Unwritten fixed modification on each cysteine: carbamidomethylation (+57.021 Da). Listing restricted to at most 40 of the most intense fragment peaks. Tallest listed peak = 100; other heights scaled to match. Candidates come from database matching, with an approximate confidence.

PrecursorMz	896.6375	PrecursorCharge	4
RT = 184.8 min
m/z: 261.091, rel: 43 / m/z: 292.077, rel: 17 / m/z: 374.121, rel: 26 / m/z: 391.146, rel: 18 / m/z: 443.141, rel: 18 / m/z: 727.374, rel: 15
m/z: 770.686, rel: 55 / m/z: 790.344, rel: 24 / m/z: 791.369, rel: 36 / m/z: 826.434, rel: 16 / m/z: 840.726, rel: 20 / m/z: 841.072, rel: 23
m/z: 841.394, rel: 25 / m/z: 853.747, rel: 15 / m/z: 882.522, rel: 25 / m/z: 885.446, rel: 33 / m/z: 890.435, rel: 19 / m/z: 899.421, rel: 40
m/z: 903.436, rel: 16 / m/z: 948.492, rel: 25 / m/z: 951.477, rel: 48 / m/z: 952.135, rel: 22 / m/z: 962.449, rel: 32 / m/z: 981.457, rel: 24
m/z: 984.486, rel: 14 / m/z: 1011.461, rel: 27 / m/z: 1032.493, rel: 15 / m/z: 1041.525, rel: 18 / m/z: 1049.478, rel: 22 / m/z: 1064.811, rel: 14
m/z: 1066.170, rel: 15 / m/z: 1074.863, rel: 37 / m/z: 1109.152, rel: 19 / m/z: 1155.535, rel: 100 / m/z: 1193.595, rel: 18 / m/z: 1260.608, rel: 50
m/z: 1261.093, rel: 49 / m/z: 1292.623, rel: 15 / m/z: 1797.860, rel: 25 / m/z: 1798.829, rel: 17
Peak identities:
261.091 b2
292.077 int(MC)
374.121 b3-18
727.374 y5
770.686 y18(3+)
826.434 y6
840.726 y20(3+)
899.421 y14(2+)
962.449 y23(3+)
1011.461 y24(3+)
1041.525 y8
1049.478 y16(2+)
1064.811 y25(3+)
1155.535 y18(2+)
1260.608 y20(2+)
1292.623 y10
1797.860 y14
Match: EMMCFSDYPIPDHYPNYMHNSQVLEYFR, 90%
Modifications: only the fixed ones | Precursor error: +1.9 ppm | Matched intensity: 49% | Taxon: Mus musculus | Residues the ladder does not order: E1-M2, S6-Y8, P9-I10, P11-D12, H13-Y14, P15-M18, H19-N20, S21-Q22, L24-R28

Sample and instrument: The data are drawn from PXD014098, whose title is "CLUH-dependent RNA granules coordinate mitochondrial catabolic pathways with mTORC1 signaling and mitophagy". Taxonomy: Mus musculus. Experimental condition: material: primary hepatocytes; genotype: liver-specific Cluh knockout. Enzyme used for proteolysis: trypsin. Instrument and fragmentation method: Q Exactive, HCD.